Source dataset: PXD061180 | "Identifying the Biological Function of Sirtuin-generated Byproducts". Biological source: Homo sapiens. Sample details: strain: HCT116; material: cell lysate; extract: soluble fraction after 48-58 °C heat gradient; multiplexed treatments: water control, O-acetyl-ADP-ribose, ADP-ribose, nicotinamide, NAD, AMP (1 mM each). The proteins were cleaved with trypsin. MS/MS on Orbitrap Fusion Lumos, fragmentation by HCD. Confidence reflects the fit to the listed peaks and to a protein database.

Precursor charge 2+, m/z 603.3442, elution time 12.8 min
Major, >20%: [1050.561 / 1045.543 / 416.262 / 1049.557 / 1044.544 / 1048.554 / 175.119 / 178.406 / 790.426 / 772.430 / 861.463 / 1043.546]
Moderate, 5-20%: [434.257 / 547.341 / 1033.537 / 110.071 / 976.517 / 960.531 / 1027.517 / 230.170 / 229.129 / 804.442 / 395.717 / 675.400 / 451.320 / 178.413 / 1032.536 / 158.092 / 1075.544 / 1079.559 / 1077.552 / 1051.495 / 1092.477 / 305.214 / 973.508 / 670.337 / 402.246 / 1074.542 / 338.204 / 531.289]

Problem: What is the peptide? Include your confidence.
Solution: [TMTpro]-EIQDAVAR, 99%

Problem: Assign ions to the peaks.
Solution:
416.262	y_4
175.119	y_1
790.426	b_4
772.430	y_7
861.463	b_5
434.257	b_1
547.341	b_2
960.531	b_6
229.129	y_2-NH3
675.400	b_3
158.092	y_1-NH3
305.214	cleaved tag
531.289	y_5

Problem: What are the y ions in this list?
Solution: y1, y4, y5 and y7.

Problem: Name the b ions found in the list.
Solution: b1, b2, b3, b4, b5 and b6.

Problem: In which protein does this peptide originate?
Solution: Antigen peptide transporter 2 (TAP2, Q03519), residues 320 to 327.

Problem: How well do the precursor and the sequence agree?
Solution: The error is +0.2 ppm relative to the theoretical m/z of 603.3441.